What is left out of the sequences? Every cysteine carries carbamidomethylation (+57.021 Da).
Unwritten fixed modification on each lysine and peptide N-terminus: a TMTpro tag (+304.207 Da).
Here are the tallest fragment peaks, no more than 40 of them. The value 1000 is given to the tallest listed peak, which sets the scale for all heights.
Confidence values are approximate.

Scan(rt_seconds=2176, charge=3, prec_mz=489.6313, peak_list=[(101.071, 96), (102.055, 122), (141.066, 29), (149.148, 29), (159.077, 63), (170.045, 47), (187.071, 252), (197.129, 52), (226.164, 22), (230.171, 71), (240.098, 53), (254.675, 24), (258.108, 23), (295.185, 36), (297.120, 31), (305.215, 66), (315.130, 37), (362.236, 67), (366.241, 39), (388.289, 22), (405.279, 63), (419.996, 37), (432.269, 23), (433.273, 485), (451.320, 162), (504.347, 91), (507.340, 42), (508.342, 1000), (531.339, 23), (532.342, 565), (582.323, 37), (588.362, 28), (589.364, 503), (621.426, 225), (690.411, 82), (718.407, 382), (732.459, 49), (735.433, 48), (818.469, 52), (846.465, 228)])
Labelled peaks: y_1 +K at 451.320, y_1++ at 226.164, y_2 +G at 508.342, y_2++ at 254.675, y_3 +L at 621.426, b_1 +G at 362.236, b_2 +A at 433.273, b_3 +V at 532.342, b_4 +G at 589.364, b_5 +E at 718.407, b_6 +Q at 846.465, y_4-NH3 at 732.459, a_2 at 405.279, a_3 at 504.347, a_5 at 690.411, a_6 at 818.469, internal GE-CO at 159.077, internal GE at 187.071, internal EQ-H2O at 240.098, internal EQ at 258.108, internal GEQ-H2O at 297.120, internal GEQ at 315.130, imm(Q) at 101.071, imm(E) at 102.055, whole tag at 305.215
Call: GAVGEQLGK
Posterior probability: 99%
Modified residues: only the fixed ones | Calculated mass: 1465.8750 Da | Error: -2.0 ppm | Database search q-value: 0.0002 | Protein match: Tripartite motif-containing protein 72 (Trim72, Q1XH17) | Taxon: Mus musculus | Measured neutral mass: 1465.872 Da | Stretches of unproven order: none

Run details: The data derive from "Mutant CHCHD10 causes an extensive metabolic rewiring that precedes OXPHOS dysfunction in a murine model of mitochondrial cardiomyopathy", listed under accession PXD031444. The sample derives from Mus musculus. The sample: material: heart. The proteins were cleaved with trypsin. For these measurements the instrument was Orbitrap Fusion Lumos and fragmentation was done by HCD.